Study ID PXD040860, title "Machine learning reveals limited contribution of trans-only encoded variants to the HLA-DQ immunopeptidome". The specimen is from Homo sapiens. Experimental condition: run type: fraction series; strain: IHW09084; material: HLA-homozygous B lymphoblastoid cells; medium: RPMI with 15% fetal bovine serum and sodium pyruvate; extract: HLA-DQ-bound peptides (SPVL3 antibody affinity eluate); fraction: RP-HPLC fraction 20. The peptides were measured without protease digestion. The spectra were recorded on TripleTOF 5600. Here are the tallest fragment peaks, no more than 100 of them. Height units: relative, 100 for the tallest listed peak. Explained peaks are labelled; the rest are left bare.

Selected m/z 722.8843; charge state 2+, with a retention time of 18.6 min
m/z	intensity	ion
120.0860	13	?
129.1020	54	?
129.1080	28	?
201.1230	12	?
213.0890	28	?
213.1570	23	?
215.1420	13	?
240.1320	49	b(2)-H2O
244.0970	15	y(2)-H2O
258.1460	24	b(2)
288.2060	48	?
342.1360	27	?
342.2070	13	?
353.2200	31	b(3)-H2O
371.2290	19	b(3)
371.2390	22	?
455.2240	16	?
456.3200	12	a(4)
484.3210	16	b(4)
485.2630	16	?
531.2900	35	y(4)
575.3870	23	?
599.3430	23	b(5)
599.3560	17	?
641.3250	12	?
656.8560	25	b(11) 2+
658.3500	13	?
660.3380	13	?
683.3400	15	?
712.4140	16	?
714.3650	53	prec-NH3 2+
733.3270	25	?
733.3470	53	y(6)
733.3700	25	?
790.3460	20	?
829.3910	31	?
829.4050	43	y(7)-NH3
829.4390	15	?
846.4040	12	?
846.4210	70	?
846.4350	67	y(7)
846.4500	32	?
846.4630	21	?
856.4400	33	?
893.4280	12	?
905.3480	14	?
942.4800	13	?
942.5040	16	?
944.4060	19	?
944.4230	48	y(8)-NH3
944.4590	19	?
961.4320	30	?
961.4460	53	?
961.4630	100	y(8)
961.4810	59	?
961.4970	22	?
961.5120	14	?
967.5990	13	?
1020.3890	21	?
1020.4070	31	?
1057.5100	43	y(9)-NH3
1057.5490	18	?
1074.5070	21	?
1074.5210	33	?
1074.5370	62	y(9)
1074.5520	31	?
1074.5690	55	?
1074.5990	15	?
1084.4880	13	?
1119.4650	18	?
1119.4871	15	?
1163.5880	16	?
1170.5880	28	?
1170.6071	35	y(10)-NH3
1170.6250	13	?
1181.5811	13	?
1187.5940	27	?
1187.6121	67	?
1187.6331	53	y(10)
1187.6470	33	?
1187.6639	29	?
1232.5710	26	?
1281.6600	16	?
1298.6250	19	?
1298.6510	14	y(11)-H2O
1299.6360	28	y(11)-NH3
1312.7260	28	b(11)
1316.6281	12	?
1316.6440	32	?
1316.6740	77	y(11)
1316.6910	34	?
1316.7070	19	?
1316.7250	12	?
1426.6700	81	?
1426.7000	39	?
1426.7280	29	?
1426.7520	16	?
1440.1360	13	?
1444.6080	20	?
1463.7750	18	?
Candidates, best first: {"KELLDISDRLEN": "99%"}
Modifications: none
Elemental formula: C61H105N17O23
Calculated mass: 1443.7569 Da
Bonds covered: 8 of 11
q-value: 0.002
From protein: Macrophage-expressed gene 1 protein (MPEG1, Q2M385)
Position in protein: 173-184
Species: Homo sapiens
Residues whose order the peaks leave open: S7-D8, R9-E11